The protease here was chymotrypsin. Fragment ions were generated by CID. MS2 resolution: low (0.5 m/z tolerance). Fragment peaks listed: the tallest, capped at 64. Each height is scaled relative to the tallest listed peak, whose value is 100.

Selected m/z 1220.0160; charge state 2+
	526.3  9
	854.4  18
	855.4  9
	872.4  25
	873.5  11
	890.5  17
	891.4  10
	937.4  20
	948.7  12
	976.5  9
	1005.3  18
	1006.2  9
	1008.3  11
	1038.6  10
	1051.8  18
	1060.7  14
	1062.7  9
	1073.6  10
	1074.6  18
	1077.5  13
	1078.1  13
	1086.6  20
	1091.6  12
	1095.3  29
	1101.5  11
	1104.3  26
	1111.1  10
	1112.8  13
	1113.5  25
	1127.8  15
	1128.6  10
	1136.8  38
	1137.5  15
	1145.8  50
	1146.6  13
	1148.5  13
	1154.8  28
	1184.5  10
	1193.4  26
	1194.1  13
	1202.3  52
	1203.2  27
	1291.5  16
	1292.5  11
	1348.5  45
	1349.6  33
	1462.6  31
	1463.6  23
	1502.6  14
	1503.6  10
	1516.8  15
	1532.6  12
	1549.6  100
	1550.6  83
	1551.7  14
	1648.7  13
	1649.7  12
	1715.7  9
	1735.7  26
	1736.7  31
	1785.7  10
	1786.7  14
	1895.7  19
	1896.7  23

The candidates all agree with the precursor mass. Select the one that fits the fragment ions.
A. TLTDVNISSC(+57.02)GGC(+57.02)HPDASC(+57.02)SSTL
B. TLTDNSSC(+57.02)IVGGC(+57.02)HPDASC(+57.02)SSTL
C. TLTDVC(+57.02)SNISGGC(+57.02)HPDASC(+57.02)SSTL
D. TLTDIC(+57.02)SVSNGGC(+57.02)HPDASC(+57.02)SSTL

Final answer: D, TLTDIC(+57.02)SVSNGGC(+57.02)HPDASC(+57.02)SSTL.

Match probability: 99%
Assignments:
y9 937.4
y12 +GC(+57.02)H 1291.5
y13 +G 1348.5
y14 +N 1462.6
y15 +S 1549.6
y16 +V 1648.7
y17 +S 1735.7
y18 +C(+57.02) 1895.7
y18++ 948.7
y20++ +DI 1062.7
b8 890.5
b10 +SN 1091.6
b11 +G 1148.5
b14 +GC(+57.02)H 1502.6
b17 +PDA 1785.7
b20++ +SC(+57.02)S 1060.7
y15-NH3 1532.6
b5-H2O 526.3
b8-H2O 872.4
b10-H2O 1073.6
y10 or b10-NH3 1074.6
b8-H2O isotope 873.5
b8 isotope 891.4
y12 isotope 1292.5
y13 isotope 1349.6
y14 isotope 1463.6
b14 isotope 1503.6
y15 isotope 1550.6
y16 isotope 1649.7
y17 isotope 1736.7
y18 isotope 1896.7